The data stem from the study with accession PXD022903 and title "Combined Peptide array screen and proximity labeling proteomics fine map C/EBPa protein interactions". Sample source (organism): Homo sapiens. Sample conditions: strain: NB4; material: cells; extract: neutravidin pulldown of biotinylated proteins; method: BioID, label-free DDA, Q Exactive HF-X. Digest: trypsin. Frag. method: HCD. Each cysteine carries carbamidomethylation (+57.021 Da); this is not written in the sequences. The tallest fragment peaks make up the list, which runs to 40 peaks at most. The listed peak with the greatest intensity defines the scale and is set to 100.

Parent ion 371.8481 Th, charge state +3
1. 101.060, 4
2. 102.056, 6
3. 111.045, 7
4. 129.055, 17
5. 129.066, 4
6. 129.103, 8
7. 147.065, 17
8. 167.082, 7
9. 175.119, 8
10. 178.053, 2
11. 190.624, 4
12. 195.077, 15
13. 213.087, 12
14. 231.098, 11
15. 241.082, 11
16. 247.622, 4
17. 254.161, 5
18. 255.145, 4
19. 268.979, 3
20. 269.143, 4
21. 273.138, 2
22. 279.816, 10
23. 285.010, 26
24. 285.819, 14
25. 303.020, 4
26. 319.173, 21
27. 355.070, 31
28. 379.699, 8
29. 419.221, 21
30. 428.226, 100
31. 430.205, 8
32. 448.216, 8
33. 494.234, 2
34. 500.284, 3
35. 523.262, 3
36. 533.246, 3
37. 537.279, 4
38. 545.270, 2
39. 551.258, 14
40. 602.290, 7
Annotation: 175.119 -> y1 +R, 319.173 -> y3 +GS, 448.216 -> y4 +E, 545.270 -> y5 +P, 273.138 -> y5++, 602.290 -> y6 +G, 379.699 -> y7++ +R, 428.226 -> y8++ +P, 285.819 -> y8+++, 430.205 -> y4-H2O, 419.221 -> y8-H2O++, 241.082 -> b2-H2O, 494.234 -> b4-H2O, 247.622 -> b4-H2O++, 551.258 -> b5-H2O, 102.056 -> a1, 231.098 -> a2, 254.161 -> internal-PR, 537.279 -> internal-PRGPE
Top hit: EEPRGPEGSR [99%]
Elemental formula: C44H72N16O18
Calculated mass: 1112.5210 Da
Mass error: +1.3 ppm
Intensity explained: 58%
Bond coverage: 7 of 9
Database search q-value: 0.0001
Protein: CCAAT/enhancer-binding protein epsilon (CEBPE, Q15744)
Protein positions: 122-131
Neutral mass: 1112.522 Da
Order not fixed by the main ion series: G8-S9